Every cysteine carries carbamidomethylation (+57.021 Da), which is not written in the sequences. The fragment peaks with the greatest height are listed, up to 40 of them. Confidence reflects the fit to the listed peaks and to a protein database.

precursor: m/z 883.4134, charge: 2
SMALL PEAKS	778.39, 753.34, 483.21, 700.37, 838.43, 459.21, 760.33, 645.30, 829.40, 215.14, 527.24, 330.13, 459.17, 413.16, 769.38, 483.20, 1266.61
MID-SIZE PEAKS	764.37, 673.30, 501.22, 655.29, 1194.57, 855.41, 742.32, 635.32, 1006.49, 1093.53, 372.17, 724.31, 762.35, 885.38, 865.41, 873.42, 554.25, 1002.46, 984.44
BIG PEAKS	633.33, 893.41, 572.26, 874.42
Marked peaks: 633.33 -> y5, 764.37 -> y6 +M, 893.41 -> y7 +E, 1006.49 -> y8 +L, 1093.53 -> y9 +S, 1194.57 -> y10 +T, 762.35 -> y13++ +EEA, 372.17 -> b3 +EIE, 501.22 -> b4 +E, 572.26 -> b5 +A, 673.30 -> b6 +T, 760.33 -> b7 +S, 873.42 -> b8 +L, 1002.46 -> b9 +E, 700.37 -> y6-CH4SO, 753.34 -> y13-H2O++, 483.21 -> b4-H2O, 554.25 -> b5-H2O, 655.29 -> b6-H2O, 742.32 -> b7-H2O, 855.41 -> b8-H2O, 984.44 -> b9-H2O, 215.14 -> a2, 645.30 -> a6, 874.42 -> prec-H2O++, 330.13 -> internal EEA
First choice: EIEEATSLEMPM[+15.9949]LEK (confidence 0.99)
Precursor error: -2.2 ppm
Matched intensity: 82%
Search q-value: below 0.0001
Precursor neutral mass: 1764.812 Da

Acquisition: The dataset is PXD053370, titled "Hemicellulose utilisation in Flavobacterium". The sample was prepared from Flavobacterium sp. F52. Conditions of this sample: material: whole cells; medium: minimal A medium with glucose. Proteolytic enzyme: trypsin. Note that the instrument was Orbitrap Fusion.